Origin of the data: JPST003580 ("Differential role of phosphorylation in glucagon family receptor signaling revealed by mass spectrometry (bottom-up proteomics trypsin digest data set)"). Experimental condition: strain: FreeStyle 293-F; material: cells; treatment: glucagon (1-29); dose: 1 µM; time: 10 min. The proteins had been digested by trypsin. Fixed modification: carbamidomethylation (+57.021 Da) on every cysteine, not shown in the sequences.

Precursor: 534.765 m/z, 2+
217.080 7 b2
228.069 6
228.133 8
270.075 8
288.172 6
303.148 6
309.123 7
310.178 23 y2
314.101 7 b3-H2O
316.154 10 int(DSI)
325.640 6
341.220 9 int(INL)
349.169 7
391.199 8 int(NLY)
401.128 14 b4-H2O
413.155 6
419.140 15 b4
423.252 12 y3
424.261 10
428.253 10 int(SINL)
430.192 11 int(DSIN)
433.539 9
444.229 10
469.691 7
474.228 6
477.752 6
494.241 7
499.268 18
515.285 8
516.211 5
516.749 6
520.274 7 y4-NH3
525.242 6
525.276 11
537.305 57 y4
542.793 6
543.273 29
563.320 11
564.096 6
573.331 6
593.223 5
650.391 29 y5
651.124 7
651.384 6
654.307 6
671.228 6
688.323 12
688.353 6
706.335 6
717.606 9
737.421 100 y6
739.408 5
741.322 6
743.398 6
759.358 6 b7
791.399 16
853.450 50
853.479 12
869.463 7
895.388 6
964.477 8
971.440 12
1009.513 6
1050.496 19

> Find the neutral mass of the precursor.
1067.515 Da [(m/z − 1.00728) × 2].

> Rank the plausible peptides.
DTDSINLYK - secure

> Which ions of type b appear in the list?
b2, b4 and b7.

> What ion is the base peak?
For m/z 737.421, the assignment is y6: the last 6 residues (SINLYK), charge 1+.

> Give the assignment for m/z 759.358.
The identity of the m/z 759.358 peak is b7: the first 7 residues (DTDSINL), charge 1+.